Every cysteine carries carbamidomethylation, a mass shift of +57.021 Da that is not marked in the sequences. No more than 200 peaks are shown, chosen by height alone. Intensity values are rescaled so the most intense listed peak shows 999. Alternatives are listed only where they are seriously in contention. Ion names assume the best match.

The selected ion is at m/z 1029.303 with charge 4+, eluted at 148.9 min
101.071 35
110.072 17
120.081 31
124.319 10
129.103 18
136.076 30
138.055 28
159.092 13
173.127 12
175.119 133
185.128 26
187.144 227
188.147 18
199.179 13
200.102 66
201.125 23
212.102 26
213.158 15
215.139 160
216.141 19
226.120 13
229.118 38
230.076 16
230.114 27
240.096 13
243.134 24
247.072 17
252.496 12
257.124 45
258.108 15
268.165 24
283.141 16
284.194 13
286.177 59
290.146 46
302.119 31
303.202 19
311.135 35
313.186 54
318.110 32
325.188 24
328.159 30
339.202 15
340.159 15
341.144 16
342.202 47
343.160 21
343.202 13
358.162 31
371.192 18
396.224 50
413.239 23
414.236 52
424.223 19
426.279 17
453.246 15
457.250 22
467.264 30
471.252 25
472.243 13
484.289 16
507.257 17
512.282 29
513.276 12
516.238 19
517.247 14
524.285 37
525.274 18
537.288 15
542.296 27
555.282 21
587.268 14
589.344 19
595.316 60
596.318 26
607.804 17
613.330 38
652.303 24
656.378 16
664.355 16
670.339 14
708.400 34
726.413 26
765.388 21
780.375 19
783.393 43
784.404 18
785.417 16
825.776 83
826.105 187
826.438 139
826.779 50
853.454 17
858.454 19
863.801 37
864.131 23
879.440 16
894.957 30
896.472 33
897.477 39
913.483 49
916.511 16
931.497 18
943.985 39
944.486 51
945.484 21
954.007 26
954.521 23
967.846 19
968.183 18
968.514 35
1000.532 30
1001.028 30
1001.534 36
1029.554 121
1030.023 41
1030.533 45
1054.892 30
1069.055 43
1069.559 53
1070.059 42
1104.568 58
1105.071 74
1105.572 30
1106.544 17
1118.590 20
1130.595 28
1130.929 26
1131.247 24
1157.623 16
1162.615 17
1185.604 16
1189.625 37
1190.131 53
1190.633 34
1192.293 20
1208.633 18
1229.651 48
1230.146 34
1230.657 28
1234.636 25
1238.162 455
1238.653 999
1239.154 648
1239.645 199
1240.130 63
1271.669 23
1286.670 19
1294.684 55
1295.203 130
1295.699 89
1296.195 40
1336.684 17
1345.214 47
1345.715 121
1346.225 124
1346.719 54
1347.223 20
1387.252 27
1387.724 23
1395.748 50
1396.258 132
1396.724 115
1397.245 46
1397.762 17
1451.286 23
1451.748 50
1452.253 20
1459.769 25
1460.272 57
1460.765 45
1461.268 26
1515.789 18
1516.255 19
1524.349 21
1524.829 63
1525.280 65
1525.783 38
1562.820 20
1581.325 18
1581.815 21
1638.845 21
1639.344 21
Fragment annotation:
1238.65	y22++ M+1
1239.15	y22++ M+2
1238.16	y22++
187.14	a2
826.11	y22+++ M+1
215.14	b2
826.44	y22+++ M+2
175.12	y1
1396.26	y25++ M+1
1346.23	y24++ M+2
1345.72	y24++ M+1
825.78	y22+++
1105.07	y19++ M+1
200.10	int(GAA)
595.32	b7-H2O
286.18	b3
1104.57	y19++
1460.27	y26++ M+1
1294.68	y23++
313.19	int(IAQ)
1346.72	y24++ M+3
1190.13	y21++ M+1
1069.56	y18++ M+1
414.24	b4
944.49	y16++ M+1
1395.75	y25++
396.22	b4-H2O
826.78	y22+++ M+3
913.48	y7
1229.65	y22-NH3++
1345.21	y24++
342.20	int(LLD)
290.15	y2
1460.77	y26++ M+2
257.12	int(AQG)
1069.06	y18++
1070.06	y18++ M+2
943.99	y16++
613.33	b7
524.29	b6-H2O
1189.63	y21++
1001.53	y17++ M+2
101.07	imm. Q
1190.63	y21++ M+2
708.40	b8-H2O
1230.15	y22-NH3++ M+1
896.47	y7-NH3
358.16	int(DLE)
328.16	y5-NH3++
1105.57	y19++ M+2
1000.53	y17++
1001.03	y17++ M+1
1230.66	y22-NH3++ M+2
1387.25	y25-NH3++
542.30	b6
726.41	b8
1461.27	y26++ M+3
596.32	b7-H2O M+1
471.25	b5
1459.77	y26++
268.17	b3-H2O
954.52	b10
1451.29	y26-NH3++
413.24	int(ALLD)
457.25	y7++
216.14	b2 M+1
589.34	int(PGIAHL)
516.24	y4
371.19	int(LEQ)
525.27	b6-NH3
188.15	a2 M+1
1515.79	y27-NH3++
110.07	imm. H
607.80	y10++
1336.68	y24-NH3++
664.36	y11++
339.20	int(PGIA)
453.25	b5-H2O
343.20	int(LLD) M+1
472.24	int(LEQT)
513.28	int(DQIR)
Top hit: TIAQGAALLDLEQTTLPGIAHLVVETMIVSDQIRPEDR
Probability: 99%
Calculated monoisotopic mass: 4113.1780 Da | Backbone bonds with an ion: 24 of 37 | From protein: Anion exchange protein 3 (Slc4a3, P16283) | Residues: 376-413 | Species: Mus musculus | Order taken from the database: T1-I2, L9-D10, L11-E12, G18-I19, V23-M27, V29-D31, Q32-R34, P35-E36

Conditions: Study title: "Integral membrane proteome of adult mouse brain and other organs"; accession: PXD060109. Organism of origin: Mus musculus. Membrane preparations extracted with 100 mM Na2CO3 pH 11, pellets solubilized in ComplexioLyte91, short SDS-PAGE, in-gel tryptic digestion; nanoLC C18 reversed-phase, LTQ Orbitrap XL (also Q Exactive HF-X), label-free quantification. Sample conditions: genotype: wild type; material: forebrain; extract: integral membrane fraction (carbonate-extracted); time: adult. Digestion of the proteins employed trypsin.